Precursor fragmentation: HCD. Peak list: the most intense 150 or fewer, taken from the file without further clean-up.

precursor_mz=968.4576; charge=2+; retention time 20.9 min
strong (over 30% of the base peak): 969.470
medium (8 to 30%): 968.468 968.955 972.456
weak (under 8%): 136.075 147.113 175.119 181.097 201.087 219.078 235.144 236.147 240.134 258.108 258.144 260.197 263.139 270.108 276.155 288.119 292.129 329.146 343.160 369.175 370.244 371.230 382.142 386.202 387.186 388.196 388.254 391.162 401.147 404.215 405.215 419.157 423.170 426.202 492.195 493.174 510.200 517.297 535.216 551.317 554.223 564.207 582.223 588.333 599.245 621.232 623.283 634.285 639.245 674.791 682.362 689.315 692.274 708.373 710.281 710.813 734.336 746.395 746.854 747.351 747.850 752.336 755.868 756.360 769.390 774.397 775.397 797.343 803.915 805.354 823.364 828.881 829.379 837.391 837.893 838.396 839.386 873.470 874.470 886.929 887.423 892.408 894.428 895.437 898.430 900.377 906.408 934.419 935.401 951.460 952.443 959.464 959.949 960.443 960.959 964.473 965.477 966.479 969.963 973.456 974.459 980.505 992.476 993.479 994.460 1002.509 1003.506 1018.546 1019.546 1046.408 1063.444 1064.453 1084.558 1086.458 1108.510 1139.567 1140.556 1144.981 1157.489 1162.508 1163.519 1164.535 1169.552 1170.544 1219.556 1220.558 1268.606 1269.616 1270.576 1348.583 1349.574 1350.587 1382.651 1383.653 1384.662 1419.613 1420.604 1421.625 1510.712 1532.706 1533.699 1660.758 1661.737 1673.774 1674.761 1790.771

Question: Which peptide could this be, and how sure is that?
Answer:
#1 YVYQNEHEVGEAIQEK (0.99)

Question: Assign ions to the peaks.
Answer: 147.113 is y1+; 276.155 is y2+; 404.215 is y3+; 517.297 is y4+; 588.333 is y5+; 774.397 is y7+; 873.470 is y8+; 1002.509 is y9+; 1139.567 is y10+; 1268.606 is y11+; 1382.651 is y12+; 1510.712 is y13+; 755.868 is y13++; 1673.774 is y14+; 837.391 is y14++; 886.929 is y15++; 263.139 is b2+; 426.202 is b3+; 797.343 is b6+; 1063.444 is b8+; 1162.508 is b9+; 1348.583 is b11+; 674.791 is b11++; 1419.613 is b12+; 1532.706 is b13+; 1660.758 is b14+; 258.144 is y2-H2O+; 386.202 is y3-H2O+; 387.186 is y3-NH3+; 746.854 is y13-H2O++; 747.351 is y13-NH3++; 828.881 is y14-NH3++; 1046.408 is b8-NH3+; 235.144 is a2+; 959.464 is p-H2O++; 959.949 is p-NH3++; 258.108 is int. GEA; 535.216 is int. YQNE; 136.075 is imm Y; 236.147 is a2+ iso1; 405.215 is y3+ iso1; 747.850 is y13-NH3++ iso1; 775.397 is y7+ iso1; 829.379 is y14-NH3++ iso1; 837.893 is y14++ iso1; 838.396 is y14++ iso2; 874.470 is y8+ iso1; 887.423 is y15++ iso1; 960.443 is p-NH3++ iso1; 1003.506 is y9+ iso1; 1064.453 is b8+ iso1; 1163.519 is b9+ iso1; 1269.616 is y11+ iso1; 1349.574 is b11+ iso1; 1350.587 is b11+ iso2; 1383.653 is y12+ iso1; 1384.662 is y12+ iso2; 1533.699 is b13+ iso1